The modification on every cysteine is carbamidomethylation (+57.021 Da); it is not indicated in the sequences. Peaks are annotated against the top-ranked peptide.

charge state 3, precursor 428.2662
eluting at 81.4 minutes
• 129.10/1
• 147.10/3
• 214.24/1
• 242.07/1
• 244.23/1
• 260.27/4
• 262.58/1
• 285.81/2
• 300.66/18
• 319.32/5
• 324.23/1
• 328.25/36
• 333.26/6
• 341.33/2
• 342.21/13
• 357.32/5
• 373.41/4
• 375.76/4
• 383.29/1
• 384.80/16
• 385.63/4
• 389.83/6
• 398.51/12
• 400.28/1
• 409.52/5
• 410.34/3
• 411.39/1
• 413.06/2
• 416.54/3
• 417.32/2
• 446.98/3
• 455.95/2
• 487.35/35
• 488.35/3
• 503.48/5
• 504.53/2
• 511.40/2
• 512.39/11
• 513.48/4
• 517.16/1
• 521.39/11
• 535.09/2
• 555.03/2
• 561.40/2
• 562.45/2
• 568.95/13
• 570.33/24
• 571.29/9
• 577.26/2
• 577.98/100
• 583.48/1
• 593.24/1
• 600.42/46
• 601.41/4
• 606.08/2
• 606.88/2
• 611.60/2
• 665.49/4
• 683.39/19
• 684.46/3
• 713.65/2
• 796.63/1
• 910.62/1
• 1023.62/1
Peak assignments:
ion	m/z
y_1 +K	147.10
y_2 +I	260.27
y_3 +L	373.41
y_4 +N	487.35
y_5 +I	600.42
y_5^2	300.66
y_6^2 +L	357.32
y_9^2 +RDG	521.39
y_10^2 +I	577.98
b_6	570.33
b_6^2	285.81
b_7 +L	683.39
b_7^2	342.21
b_9^2 +IN	455.95
b_7-H2O	665.49
b_7-H2O^2	333.26
b_8-H2O^2	389.83
b_9-H2O^2	446.98
b_10-H2O^2	503.48
b_8^2 or b_4	398.51
b_10^2 or y_9-H2O^2	512.39
b_11^2 or y_10-H2O^2	568.95
y_4 M+1	488.35
b_6 M+1	571.29
y_5 M+1	601.41
b_7 M+1	684.46
Likeliest peptide: GAIRDGLINLIK (uncertain); GAIRDGLINIIK (uncertain)
The I/L forms fit the peaks equally well.
Neutral mass: 1281.777 Da

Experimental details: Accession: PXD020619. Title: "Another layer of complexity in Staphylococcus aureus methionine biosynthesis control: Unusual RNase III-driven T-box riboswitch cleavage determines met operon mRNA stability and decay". Derived from Staphylococcus aureus subsp. aureus str. Newman. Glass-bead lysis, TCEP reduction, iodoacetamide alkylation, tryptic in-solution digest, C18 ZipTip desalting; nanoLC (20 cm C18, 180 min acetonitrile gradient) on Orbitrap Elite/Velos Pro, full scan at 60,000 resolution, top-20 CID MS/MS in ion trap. Recorded for this sample: strain: Newman; material: cells; medium: chemically defined medium without methionine; treatment: methionine addition after methionine deprivation; dose: 10 mM methionine; time: 240 min after methionine addition; method: Orbitrap Elite, label-free. The enzyme used for digestion was trypsin. Frag. method: CID. Fragment m/z values are accurate only to about 0.5.